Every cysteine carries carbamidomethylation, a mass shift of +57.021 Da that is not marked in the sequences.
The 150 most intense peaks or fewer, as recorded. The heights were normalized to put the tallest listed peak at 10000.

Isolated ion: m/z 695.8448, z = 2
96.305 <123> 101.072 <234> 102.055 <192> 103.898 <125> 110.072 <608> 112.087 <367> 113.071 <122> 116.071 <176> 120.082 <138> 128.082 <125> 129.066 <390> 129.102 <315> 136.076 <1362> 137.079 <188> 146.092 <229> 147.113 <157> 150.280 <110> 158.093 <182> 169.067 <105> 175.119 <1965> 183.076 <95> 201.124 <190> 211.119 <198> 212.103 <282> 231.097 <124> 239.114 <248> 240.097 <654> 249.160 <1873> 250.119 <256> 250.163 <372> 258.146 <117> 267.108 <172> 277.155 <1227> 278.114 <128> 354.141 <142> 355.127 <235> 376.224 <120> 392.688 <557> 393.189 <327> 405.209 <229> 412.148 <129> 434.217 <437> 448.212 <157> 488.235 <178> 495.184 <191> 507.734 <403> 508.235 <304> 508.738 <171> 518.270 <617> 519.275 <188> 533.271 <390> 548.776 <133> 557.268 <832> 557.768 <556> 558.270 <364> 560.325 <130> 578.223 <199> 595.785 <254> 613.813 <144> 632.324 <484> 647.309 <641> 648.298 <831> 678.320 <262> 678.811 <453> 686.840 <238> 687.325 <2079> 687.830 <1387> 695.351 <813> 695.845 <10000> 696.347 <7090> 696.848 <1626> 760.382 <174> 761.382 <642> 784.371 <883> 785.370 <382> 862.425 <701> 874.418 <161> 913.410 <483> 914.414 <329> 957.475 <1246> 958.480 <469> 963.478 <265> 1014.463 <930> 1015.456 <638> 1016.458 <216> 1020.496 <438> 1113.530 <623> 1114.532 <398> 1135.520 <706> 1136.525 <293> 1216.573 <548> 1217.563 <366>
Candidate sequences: {"YIVTEHEGSQAR at M+1": 0.90, "NYRPTQNLNDR": 0.05}
The fragments do not clearly separate these candidates.
PTMs: none | Elemental formula: C59H92N18O21 | Bonds covered: 8 of 11 | Order not shown by the fragments: G8-A11
Peak labels (top candidate): 175.119 -> y1, 518.270 -> y5, 647.309 -> y6, 784.371 -> y7, 392.688 -> y7^2, 913.410 -> y8, 1014.463 -> y9, 507.734 -> y9^2, 1113.530 -> y10, 557.268 -> y10^2, 613.813 -> y11^2, 277.155 -> b2, 376.224 -> b3, 158.093 -> y1-17, 249.160 -> a2, 201.124 -> internal VT, 231.097 -> internal TE, 239.114 -> internal EH-28, 267.108 -> internal EH, 101.072 -> immonium Q, 102.055 -> immonium E, 110.072 -> immonium H, 112.087 -> immonium R-17, 136.076 -> immonium Y, 137.079 -> immonium Y iso1, 250.163 -> a2 iso1, 393.189 -> y7^2 iso1, 508.235 -> y9^2 iso1, 508.738 -> y9^2 iso2, 519.275 -> y5 iso1, 557.768 -> y10^2 iso1, 558.270 -> y10^2 iso2, 785.370 -> y7 iso1, 914.414 -> y8 iso1, 1114.532 -> y10 iso1
Probable co-eluting peptide: QQDGTTLDQTER, 2+, precursor 696.32. Ions: 405.209 -> y3, 533.271 -> y4, 648.298 -> y5, 761.382 -> y6, 862.425 -> y7, 963.478 -> y8, 1020.496 -> y9, 1135.520 -> y10

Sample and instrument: The enzyme used for digestion was trypsin. The fragmentation method was HCD.